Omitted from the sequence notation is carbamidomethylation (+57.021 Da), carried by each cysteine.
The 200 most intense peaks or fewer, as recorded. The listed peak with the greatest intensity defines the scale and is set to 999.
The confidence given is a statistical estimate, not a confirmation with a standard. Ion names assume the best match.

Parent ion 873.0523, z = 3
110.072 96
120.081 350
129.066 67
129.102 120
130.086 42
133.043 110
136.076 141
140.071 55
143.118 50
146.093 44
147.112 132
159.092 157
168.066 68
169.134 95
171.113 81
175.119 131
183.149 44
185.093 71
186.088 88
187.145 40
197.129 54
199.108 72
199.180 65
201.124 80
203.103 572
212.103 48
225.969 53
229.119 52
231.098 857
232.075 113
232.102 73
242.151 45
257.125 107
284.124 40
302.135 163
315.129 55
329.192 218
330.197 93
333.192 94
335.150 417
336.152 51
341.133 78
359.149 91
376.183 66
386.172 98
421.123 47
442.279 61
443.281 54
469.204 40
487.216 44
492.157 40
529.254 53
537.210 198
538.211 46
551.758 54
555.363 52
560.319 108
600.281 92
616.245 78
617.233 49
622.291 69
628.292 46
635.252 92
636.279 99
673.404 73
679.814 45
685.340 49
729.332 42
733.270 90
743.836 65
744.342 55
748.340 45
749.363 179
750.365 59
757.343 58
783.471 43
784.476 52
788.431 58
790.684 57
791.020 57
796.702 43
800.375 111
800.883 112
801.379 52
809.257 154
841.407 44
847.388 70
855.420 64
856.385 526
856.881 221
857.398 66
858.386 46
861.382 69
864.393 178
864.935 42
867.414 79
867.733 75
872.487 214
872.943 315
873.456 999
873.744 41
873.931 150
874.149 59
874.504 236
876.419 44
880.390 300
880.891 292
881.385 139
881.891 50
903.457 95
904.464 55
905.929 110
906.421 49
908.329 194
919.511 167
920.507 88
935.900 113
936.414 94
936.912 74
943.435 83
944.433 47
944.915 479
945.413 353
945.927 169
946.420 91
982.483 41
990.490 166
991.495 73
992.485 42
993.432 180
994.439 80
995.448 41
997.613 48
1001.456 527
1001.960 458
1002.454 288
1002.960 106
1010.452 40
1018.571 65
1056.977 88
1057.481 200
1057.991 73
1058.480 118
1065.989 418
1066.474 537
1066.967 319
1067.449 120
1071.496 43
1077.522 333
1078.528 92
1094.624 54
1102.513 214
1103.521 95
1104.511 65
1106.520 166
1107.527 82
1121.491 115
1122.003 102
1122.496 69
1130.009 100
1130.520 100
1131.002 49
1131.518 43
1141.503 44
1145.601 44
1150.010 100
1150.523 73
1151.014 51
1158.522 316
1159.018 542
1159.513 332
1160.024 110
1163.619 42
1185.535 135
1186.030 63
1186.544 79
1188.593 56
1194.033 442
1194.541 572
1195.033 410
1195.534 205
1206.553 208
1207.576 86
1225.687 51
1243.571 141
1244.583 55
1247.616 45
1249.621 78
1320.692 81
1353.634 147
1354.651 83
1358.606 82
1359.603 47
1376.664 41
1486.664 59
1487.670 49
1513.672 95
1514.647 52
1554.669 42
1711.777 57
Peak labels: 175.119 y1 | 335.150 y2 | 537.210 y4 | 636.279 y5 | 749.363 y6 | 864.393 y7 | 993.432 y8 | 1106.520 y9 | 1243.571 y10 | 622.291 y10 2+ | 1358.606 y11 | 1486.664 y12 | 743.836 y12 2+ | 800.375 y13 2+ | 880.390 y14 2+ | 944.915 y15 2+ | 1001.456 y16 2+ | 1130.009 y18 2+ | 1158.522 y19 2+ | 1194.033 y20 2+ | 231.098 b2 | 302.135 b3 | 487.216 b5 | 858.386 b8 | 935.900 y15-H2O 2+ | 1056.977 y17-H2O 2+ | 1121.491 y18-NH3 2+ | 1150.010 y19-NH3 2+ | 1185.535 y20-NH3 2+ | 284.124 b3-H2O | 469.204 b5-H2O | 203.103 a2 | 129.066 internal AG | 186.088 internal GQ | 201.124 internal DL-CO | 229.119 internal DL | 242.151 internal LQ | 257.125 internal AGQ | 315.129 internal GQE | 110.072 imm H | 133.043 imm C(cam) | 232.102 b2 13C | 336.152 y2 13C | 538.211 y4 13C | 744.342 y12 2+ 13C | 750.365 y6 13C | 800.883 y13 2+ 13C | 801.379 y13 2+ 13C2 | 880.891 y14 2+ 13C | 881.385 y14 2+ 13C2 | 881.891 y14 2+ 13C3 | 945.413 y15 2+ 13C | 994.439 y8 13C | 995.448 y8 13C2 | 1001.960 y16 2+ 13C | 1002.454 y16 2+ 13C2 | 1002.960 y16 2+ 13C3 | 1057.481 y17-H2O 2+ 13C | 1057.991 y17-H2O 2+ 13C2 | 1107.527 y9 13C | 1130.520 y18 2+ 13C | 1159.018 y19 2+ 13C | 1159.513 y19 2+ 13C2 | 1160.024 y19 2+ 13C3 | 1186.030 y20-NH3 2+ 13C | 1194.541 y20 2+ 13C | 1195.033 y20 2+ 13C2 | 1195.534 y20 2+ 13C3 | 1244.583 y10 13C | 1359.603 y11 13C | 1487.670 y12 13C
Hits:
1. TEAGQELECLQDHLEDLVSDCR: 0.99
Chemical formula: C105H169N31O43S2; Bond coverage: 19 of 21; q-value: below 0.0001; Observed mass: 2616.135 Da; Residues whose order the peaks leave open: T1-E2, S19-D20
Apparently also in the isolation window: ACMEEGMVPTCFESSDDLGGLWK (3+), giving 147.112 y1 | 232.075 b2 | 333.192 y2 | 492.157 b4 | 560.319 y5 | 673.404 y6 | 788.431 y7 | 903.457 y8 | 908.329 b8 | 990.490 y9 | 1077.522 y10 | 1353.634 y12 | 1513.672 y13 | 1711.777 y15

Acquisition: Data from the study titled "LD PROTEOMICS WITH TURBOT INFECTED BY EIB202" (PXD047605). This one is from Scophthalmus maximus. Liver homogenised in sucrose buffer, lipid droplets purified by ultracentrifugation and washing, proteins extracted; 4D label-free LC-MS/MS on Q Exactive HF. Conditions of this sample: material: liver lipid droplets; time: 48 hours post-injection; treatment: PBS injection (control). enzyme=trypsin. Instrument: Q Exactive HF, HCD.